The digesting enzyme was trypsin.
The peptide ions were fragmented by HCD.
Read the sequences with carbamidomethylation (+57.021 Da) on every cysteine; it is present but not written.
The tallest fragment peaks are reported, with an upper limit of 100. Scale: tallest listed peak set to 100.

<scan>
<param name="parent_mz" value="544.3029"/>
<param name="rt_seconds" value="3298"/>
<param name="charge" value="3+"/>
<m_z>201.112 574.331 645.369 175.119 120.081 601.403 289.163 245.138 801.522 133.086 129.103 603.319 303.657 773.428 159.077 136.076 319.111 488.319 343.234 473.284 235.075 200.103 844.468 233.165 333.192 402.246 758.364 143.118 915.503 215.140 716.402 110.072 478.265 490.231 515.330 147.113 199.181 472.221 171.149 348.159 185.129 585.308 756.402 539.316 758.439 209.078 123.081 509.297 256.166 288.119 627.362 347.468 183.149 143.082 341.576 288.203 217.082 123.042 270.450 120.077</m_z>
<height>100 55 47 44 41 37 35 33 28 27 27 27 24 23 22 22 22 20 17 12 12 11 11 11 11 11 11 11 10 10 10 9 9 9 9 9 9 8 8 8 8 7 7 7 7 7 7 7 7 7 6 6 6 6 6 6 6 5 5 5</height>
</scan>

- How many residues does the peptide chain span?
  Peptide length = 16 residues.

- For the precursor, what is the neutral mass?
  1629.887 Da, calculated as (m/z − 1.00728) × 3.

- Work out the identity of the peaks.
  175.119: y1 +R
289.163: y2 +N
402.246: y3 +L
473.284: y4 +A
574.331: y5 +T
645.369: y6 +A
773.428: y7 +Q
844.468: y8 +A
915.503: y9 +A
235.075: b2 +SM[+15.9949]
348.159: b3 +L
490.231: b5 +AA
603.319: b6 +L
716.402: b7 +I
627.362: y6-18
756.402: y7-17
472.221: b5-18
539.316: b6-64
585.308: b6-18
256.166: internal-LAA

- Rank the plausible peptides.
  SM[+15.9949]LAALIAAQATALNR (high, 99%)
Likely co-fragmented peptide: TGESILSLLR (2+, m/z 544.82): b2 159.077, b3 288.119, y2 288.203, y4 488.319, y5 601.403, y7 801.522